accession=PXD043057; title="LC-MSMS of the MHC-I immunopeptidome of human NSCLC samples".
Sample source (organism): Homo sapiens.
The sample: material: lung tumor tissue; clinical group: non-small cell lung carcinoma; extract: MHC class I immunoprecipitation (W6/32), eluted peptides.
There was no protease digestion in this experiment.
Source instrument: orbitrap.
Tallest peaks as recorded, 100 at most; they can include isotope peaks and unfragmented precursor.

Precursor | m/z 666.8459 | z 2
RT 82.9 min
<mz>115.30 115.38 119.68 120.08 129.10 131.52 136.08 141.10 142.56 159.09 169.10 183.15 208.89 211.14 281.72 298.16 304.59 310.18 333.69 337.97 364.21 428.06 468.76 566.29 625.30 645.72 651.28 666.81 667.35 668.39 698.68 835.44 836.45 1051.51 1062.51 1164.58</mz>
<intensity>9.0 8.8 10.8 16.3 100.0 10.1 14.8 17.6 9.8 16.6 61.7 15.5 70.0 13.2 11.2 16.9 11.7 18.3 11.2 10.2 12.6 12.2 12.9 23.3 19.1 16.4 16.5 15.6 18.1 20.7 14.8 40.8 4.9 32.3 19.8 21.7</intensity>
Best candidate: APISEPIEWKY
Estimated probability: 0.99
Not ruled out: none found
Chemical formula: C64H93N13O18 | Precursor error: +0.8 ppm | Backbone bonds with an ion: 5 of 10 | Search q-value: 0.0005 | Observed mass: 1331.677 Da
Peak annotations:
136.08  immonium Y
141.10  a2
159.09  immonium W
169.10  b2
310.18  y2
625.30  y4
835.44  y6
836.45  y6 M+1
1051.51  y8
1164.58  y9